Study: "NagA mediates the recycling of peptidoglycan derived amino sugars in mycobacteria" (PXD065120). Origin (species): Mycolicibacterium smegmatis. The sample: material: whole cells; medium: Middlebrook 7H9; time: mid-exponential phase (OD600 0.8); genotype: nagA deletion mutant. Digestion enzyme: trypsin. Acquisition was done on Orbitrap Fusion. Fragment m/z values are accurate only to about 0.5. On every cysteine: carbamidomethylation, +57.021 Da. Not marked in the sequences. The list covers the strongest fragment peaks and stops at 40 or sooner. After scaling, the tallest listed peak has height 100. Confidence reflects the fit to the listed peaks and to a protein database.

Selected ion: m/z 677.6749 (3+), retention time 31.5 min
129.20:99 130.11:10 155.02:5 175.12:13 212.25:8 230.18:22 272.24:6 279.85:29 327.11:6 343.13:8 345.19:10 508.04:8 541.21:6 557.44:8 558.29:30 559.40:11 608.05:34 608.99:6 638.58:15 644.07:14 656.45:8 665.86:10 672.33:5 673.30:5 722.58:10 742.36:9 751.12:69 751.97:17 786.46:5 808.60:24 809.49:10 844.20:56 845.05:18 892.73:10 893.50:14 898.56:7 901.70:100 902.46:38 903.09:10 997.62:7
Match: TKDADGNDTVVLEDGGIRR (0.99)
Mods: none
Molecular formula: C82H139N27O33
Calculated mass: 2030.0029 Da
Explained intensity: 63%
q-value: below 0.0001
Source protein: Acyl-CoA dehydrogenase (MSMEG_5199, A0R2Q7)
Protein positions: 196-214
Species: Mycolicibacterium smegmatis
Observed mass: 2030.003 Da
Ion assignments:
129.20 99 unassigned
130.11 10 unassigned
155.02 5 unassigned
175.12 13 y1
212.25 8 b2-H2O
230.18 22 b2
272.24 6 unassigned
279.85 29 y5 2+
327.11 6 b3-H2O
343.13 8 unassigned
345.19 10 b3
508.04 8 y9 2+
541.21 6 y5-NH3
557.44 8 y10 2+
558.29 30 y5
559.40 11 y5 M+1
608.05 34 y11 2+
608.99 6 unassigned
638.58 15 unassigned
644.07 14 y18 3+
656.45 8 y6-NH3 or y12-H2O 2+
665.86 10 unassigned
672.33 5 unassigned
673.30 5 y6
722.58 10 y13 2+
742.36 9 y14-NH3 2+ or y14-H2O 2+
751.12 69 y14 2+
751.97 17 unassigned
786.46 5 unassigned
808.60 24 y15 2+
809.49 10 unassigned
844.20 56 y16 2+
845.05 18 unassigned
892.73 10 unassigned
893.50 14 unassigned
898.56 7 y8-NH3
901.70 100 y17 2+
902.46 38 unassigned
903.09 10 unassigned
997.62 7 y9-NH3